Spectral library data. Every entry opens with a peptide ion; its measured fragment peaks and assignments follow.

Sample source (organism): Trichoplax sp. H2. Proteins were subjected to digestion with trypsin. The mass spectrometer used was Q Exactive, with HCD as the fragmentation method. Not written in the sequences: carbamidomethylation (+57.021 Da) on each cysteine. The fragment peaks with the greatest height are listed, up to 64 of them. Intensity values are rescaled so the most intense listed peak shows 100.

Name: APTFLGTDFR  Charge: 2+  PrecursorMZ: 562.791
84.045, 9; 84.081, 2; 86.097, 36 "imm L/I"; 96.754, 6; 101.071, 3;
106.276, 2; 110.072, 2; 116.072, 2; 120.081, 30 "imm F"; 120.089, 2;
129.102, 7; 136.075, 7; 141.102, 55 "a2"; 147.112, 3; 158.091, 2 "y1-NH3";
166.086, 7; 169.097, 39 "b2"; 169.134, 2; 171.113, 14 "internal-LG"; 171.647, 2;
173.128, 3; 175.119, 11 "y1"; 181.097, 12 "internal-PT-H2O"; 186.087, 9; 199.107, 20 "internal-PT";
201.085, 2; 201.123, 2; 203.118, 7; 215.008, 2; 219.148, 2;
221.128, 19 "internal-TF-CO"; 231.112, 8 "internal-TF-H2O"; 233.164, 3; 249.123, 11 "internal-TF"; 250.119, 2;
252.133, 12 "b3-H2O"; 270.145, 17 "b3"; 302.149, 2; 318.179, 2 "internal-FLG"; 322.187, 100 "y2";
328.165, 11; 344.196, 7; 345.682, 3 "y6-H2O^2+"; 345.722, 2; 346.176, 13 "y6-NH3^2+";
371.208, 3; 389.217, 10 "a4"; 399.202, 2 "b4-H2O"; 417.213, 7 "b4"; 431.263, 3;
459.257, 6 "internal-PTFL"; 469.739, 3 "y8-H2O^2+"; 502.300, 8 "a5"; 512.275, 2; 527.270, 8 "y9^2+";
530.296, 3 "b5"; 538.259, 5 "y4"; 595.283, 69 "y5"; 691.351, 2; 708.367, 42 "y6";
815.438, 2; 855.434, 32 "y7"; 956.311, 2; 956.482, 33 "y8"
Probability: 0.99

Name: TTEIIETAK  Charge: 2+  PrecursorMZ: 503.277
70.066, 33; 72.081, 54; 73.047, 7; 74.061, 51 "a1"; 84.045, 32 "imm E-H2O";
84.081, 45 "imm K-NH3"; 86.097, 100 "imm L/I"; 87.056, 6; 88.040, 15; 96.754, 15;
101.071, 15; 102.055, 16 "imm E"; 110.071, 12; 112.076, 13; 116.071, 6;
120.081, 18; 129.066, 16; 129.102, 65 "y1-H2O"; 130.086, 84 "y1-NH3"; 136.076, 14;
143.118, 58; 147.113, 50 "y1"; 149.045, 30; 157.060, 7; 157.097, 41;
159.077, 17; 161.092, 11; 167.055, 13; 171.112, 13; 174.087, 7;
175.107, 76 "a2"; 175.119, 21; 185.092, 49 "b2-H2O"; 187.144, 95; 189.088, 15;
202.082, 13; 203.102, 51 "b2"; 215.138, 25; 218.150, 16 "y2"; 231.097, 16;
240.098, 17; 243.133, 13; 244.093, 11; 262.155, 6; 281.050, 33;
299.061, 61; 314.133, 23 "b3-H2O"; 319.198, 27 "y3"; 344.180, 7 "internal-TEI"; 344.974, 13;
415.035, 17; 448.240, 17 "y4"; 472.259, 19; 485.271, 26; 486.268, 13;
537.303, 7; 561.323, 36 "y5"; 674.410, 34 "y6"; 688.389, 6; 785.434, 13 "y7-H2O";
790.374, 29; 803.445, 48 "y7"; 834.390, 12; 835.407, 6
Probability: 0.99